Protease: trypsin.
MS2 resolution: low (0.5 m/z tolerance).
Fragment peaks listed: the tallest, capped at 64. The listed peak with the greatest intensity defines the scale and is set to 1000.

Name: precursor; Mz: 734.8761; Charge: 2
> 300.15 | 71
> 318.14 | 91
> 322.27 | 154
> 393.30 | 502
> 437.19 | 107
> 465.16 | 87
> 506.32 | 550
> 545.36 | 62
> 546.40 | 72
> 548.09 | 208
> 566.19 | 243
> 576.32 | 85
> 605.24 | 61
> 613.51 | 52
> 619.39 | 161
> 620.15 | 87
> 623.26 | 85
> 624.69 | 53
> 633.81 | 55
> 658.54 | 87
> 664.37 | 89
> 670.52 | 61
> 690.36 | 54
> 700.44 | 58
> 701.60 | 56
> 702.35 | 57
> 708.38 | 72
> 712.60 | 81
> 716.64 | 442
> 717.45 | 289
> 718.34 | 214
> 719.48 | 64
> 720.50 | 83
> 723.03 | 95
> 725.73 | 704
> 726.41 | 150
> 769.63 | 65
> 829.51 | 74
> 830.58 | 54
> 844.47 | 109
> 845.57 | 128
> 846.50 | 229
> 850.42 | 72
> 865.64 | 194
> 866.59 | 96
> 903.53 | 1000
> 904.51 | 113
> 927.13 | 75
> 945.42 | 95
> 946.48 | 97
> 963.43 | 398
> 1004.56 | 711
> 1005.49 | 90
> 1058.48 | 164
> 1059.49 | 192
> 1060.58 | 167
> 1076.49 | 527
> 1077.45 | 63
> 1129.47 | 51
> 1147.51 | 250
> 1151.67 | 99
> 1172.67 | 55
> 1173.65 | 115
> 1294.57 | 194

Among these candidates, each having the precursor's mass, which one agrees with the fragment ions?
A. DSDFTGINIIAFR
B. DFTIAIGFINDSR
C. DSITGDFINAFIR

A - DSDFTGINIIAFR.

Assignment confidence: 99%
Assigned peaks: y2 322.27 | y3 393.30 | y4 506.32 | y5 619.39 | y7 846.50 | y8 903.53 | y9 1004.56 | y10 1151.67 | y10^2 576.32 | y11^2 633.81 | b3 318.14 | b4 465.16 | b5 566.19 | b6 623.26 | b8 850.42 | b9 963.43 | b10 1076.49 | b11 1147.51 | b12 1294.57 | y7-17 829.51 | b3-18 300.15 | b5-18 548.09 | b6-18 605.24 | b9-18 945.42 | b9-17 946.48 | b10-18 1058.48 | b10-17 1059.49 | b11-18 1129.47 | a4 437.19 | a7 708.38 | p-18^2 725.73 | y8+i 904.51 | y9+i 1005.49 | b10+i 1077.45